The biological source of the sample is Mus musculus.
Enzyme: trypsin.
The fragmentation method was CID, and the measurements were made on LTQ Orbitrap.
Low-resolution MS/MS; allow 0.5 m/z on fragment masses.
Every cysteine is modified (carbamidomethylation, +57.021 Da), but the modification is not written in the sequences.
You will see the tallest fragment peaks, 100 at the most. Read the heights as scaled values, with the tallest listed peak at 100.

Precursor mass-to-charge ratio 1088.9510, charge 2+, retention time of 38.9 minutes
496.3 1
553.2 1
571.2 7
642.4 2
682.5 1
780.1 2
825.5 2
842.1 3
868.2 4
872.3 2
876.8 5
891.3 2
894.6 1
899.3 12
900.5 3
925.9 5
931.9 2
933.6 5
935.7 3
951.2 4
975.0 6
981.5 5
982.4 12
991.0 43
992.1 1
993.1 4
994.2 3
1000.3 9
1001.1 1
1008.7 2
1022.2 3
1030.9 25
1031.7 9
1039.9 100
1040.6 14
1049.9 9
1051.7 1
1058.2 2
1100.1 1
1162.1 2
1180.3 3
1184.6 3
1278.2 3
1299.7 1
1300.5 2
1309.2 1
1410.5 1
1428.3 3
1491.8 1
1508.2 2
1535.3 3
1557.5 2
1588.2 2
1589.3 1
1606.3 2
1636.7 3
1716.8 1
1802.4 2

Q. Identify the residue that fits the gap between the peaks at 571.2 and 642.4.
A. The separation is 71.2, consistent with alanine (A) at residue mass 71.0.

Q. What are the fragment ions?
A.
571.2  y(5)
642.4  y(6)
780.1  b(7)-98
842.1  y(16)-98^2
899.3  y(8)
900.5  y(8)+i
925.9  y(17)-98^2
982.4  y(18)-98^2
993.1  b(8)
1022.2  y(18)-18^2
1039.9  parent-98^2
1180.3  b(11)-98
1184.6  y(11)
1278.2  b(11)
1309.2  b(12)-98
1535.3  b(13)
1606.3  b(14)
1802.4  b(16)

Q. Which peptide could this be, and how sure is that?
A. DLS(ph)GS(ph)EEDVADEKAPVIDK (0.99)

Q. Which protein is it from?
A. Synaptonemal complex protein 3 (Sycp3, P70281), residues 53 to 71.

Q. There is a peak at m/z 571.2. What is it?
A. The peak at m/z 571.2 belongs to y(5), i.e. the last 5 residues (PVIDK), charge 1+.

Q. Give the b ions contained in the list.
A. b8, b11, b13, b14 and b16.

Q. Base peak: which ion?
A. m/z 1039.9 is labelled parent-98^2, which refers to the whole peptide after loss of phosphoric acid.